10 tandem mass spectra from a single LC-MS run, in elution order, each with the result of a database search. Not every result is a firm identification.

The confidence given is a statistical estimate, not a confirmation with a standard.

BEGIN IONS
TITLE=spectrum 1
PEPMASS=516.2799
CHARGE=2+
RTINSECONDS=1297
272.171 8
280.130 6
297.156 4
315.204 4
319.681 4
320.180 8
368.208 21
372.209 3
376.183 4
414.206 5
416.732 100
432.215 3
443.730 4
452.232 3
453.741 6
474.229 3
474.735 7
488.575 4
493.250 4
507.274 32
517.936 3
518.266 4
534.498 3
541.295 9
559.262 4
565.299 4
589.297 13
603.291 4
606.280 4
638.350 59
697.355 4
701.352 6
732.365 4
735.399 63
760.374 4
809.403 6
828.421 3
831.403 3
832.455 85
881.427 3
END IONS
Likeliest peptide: QAPPPPEAPK
Chance of being right: 0.99
Bonds covered: 5 of 9
Peak assignments: 280.13 b3-17, 297.16 b3, 315.20 y3, 319.68 y6^2+, 368.21 y7^2+, 416.73 y8^2+, 443.73 y9-17^2+, 474.23 b5-17, 507.27 precursor-18^2+, 541.30 y5, 589.30 int PPPPEA, 638.35 y6, 735.40 y7, 832.46 y8

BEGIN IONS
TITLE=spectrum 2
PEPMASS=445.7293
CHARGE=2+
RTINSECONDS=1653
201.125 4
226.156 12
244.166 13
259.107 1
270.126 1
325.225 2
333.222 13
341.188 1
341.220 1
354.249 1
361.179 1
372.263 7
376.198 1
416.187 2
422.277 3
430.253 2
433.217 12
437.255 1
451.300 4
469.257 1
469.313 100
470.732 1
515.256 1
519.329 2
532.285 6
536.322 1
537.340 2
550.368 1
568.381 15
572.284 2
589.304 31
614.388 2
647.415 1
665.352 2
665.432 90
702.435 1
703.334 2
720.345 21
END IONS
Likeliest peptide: GIMGVGSNR
Chance of being right: 0.99
Bonds covered: 5 of 8
Peak assignments: 376.20 y3, 416.19 y4-17, 433.22 y4, 515.26 b6, 532.29 y5, 572.28 y6-17, 589.30 y6, 720.35 y7

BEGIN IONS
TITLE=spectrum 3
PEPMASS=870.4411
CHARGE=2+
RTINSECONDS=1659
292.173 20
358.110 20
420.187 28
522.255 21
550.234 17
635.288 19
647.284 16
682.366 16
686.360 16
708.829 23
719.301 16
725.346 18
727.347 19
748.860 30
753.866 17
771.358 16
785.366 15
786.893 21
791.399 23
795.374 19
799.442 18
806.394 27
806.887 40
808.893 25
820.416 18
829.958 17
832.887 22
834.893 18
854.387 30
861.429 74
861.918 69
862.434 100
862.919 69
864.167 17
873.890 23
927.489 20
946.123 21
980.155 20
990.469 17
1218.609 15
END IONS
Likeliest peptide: KYTEYQQEQANLPK
Chance of being right: 0.90
Bonds covered: 6 of 13
Peak assignments: 420.19 int YQQ, 522.26 b4, 635.29 b10^2+, 748.86 b12^2+, 795.37 b6-18, 799.44 y7, 806.39 y13^2+, 861.43 precursor-18^2+, 861.92 precursor-17^2+, 927.49 y8, 1218.61 y10

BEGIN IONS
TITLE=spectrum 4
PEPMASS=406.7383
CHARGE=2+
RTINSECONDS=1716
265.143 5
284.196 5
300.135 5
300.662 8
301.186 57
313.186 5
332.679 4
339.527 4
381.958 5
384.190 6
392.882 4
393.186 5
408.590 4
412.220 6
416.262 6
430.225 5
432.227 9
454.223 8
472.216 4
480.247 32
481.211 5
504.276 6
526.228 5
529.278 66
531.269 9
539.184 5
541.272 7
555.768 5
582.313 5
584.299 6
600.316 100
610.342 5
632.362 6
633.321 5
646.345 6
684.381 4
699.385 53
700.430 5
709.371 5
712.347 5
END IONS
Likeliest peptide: IVAPMPGK
Chance of being right: 0.99
Bonds covered: 5 of 7
Peak assignments: 265.14 y5^2+, 284.20 b3, 300.14 int APM, 300.66 y6^2+, 301.19 y3, 432.23 y4, 529.28 y5, 600.32 y6, 699.39 y7

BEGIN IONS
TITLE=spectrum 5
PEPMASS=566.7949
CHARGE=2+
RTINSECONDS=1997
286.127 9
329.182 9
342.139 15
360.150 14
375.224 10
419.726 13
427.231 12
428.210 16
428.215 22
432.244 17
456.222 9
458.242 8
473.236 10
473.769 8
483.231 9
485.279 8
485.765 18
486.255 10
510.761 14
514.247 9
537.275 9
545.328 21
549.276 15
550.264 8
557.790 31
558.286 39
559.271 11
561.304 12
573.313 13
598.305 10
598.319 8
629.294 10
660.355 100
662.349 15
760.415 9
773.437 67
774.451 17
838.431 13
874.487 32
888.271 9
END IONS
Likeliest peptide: GSNTIDLGEVK
Chance of being right: 0.99
Bonds covered: 6 of 10
Peak assignments: 329.18 int NTI, 342.14 b4-18, 360.15 b4, 375.22 y3, 432.24 y4, 473.24 b5, 485.77 y9-18^2+, 486.26 y9-17^2+, 545.33 y5, 557.79 precursor-18^2+, 558.29 precursor-17^2+, 660.36 y6, 773.44 y7, 874.49 y8

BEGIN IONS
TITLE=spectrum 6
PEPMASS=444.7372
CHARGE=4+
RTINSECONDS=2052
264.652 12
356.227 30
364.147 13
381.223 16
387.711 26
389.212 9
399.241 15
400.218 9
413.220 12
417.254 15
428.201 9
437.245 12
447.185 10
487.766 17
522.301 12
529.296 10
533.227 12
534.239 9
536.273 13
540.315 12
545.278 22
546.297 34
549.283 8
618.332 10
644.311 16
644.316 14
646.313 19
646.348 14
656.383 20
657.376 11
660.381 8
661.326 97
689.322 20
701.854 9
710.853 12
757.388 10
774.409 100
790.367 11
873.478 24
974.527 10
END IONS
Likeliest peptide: EM[Oxidation]LKKQESVEGLVNR
Chance of being right: 0.50
Peak assignments: 387.71 b6^2+, 437.25 y8^2+, 536.27 b9-18^2+, 545.28 b9^2+, 646.35 b5, 757.39 b6-17, 774.41 b6, 873.48 y8

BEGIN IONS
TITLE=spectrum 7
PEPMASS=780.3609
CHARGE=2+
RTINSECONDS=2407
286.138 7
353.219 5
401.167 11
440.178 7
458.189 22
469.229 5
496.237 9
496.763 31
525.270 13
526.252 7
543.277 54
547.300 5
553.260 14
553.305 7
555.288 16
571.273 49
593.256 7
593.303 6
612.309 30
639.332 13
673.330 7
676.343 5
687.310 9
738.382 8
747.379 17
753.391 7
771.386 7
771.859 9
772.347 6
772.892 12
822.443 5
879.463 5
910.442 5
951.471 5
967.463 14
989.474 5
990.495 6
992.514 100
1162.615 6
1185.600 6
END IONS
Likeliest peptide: VSYNEGYAEQMLR
Chance of being right: 0.90
Bonds covered: 6 of 12
Peak assignments: 547.30 y4, 593.26 b5, 676.34 y5, 687.31 y11^2+, 747.38 y6, 910.44 y7, 967.46 y8

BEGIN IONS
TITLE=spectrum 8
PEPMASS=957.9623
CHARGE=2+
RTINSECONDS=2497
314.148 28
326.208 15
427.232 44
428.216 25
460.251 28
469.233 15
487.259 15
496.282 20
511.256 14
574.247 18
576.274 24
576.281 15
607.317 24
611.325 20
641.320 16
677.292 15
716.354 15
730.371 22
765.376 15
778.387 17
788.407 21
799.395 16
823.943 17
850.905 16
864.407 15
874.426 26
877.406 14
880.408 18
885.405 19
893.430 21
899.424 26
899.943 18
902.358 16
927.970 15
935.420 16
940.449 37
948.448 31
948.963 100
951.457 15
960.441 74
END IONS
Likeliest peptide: QNAITTTSDFTGAFNQAK
Chance of being right: 0.90
Bonds covered: 5 of 17
Organism: Phocaeicola dorei
Peak assignments: 314.15 b3, 427.23 b4, 460.25 y4, 511.26 b5-17, 607.32 y5, 611.33 b6-18, 730.37 b7, 799.40 b8-18, 885.41 y17-17^2+, 948.96 precursor-18^2+

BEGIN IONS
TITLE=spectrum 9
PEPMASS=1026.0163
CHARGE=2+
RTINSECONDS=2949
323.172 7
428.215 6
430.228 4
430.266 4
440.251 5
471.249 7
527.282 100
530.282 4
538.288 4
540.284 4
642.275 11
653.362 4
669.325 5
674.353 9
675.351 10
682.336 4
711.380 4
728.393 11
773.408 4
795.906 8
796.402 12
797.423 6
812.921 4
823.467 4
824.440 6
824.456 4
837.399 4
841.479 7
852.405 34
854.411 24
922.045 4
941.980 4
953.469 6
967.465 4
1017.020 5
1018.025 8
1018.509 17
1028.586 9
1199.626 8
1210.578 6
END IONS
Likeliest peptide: AVSTVNGVLGEAVGQMYVEK
Chance of being right: 0.90
Bonds covered: 6 of 19
Peak assignments: 440.25 b5-18, 538.29 y4, 669.33 y5, 728.39 b8, 823.47 b9-18, 824.46 b9-17, 841.48 b9, 854.41 y7, 953.47 y8, 1017.02 precursor-18^2+, 1210.58 y11

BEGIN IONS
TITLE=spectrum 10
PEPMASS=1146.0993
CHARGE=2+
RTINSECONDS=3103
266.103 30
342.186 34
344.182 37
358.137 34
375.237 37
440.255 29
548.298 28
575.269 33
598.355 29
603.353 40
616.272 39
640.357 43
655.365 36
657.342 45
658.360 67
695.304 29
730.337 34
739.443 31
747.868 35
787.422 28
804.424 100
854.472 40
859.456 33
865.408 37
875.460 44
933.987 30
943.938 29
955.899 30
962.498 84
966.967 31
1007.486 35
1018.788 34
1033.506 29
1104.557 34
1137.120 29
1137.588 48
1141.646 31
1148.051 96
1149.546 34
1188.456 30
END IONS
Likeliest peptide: GSAQSIIFASPSIDISNEVLSR
Chance of being right: 0.60
Peak assignments: 375.24 y3, 603.35 y5, 804.42 b8, 875.46 b9, 962.50 b10, 1137.59 precursor-17^2+

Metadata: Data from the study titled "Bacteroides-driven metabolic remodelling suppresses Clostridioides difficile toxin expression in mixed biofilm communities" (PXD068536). Species sampled: Phocaeicola dorei CL02T00C15. The study asks how Bacteroides species change Clostridioides difficile toxin expression in mixed biofilms. Proteomics compares Phocaeicola (Bacteroides) dorei biofilms grown alone with biofilms co-cultured with C. difficile, three biological replicates each. The sample: strain: CL02T00C15; medium: SAB+ broth. Cleaved with trypsin. Instrument of acquisition: timsTOF Pro.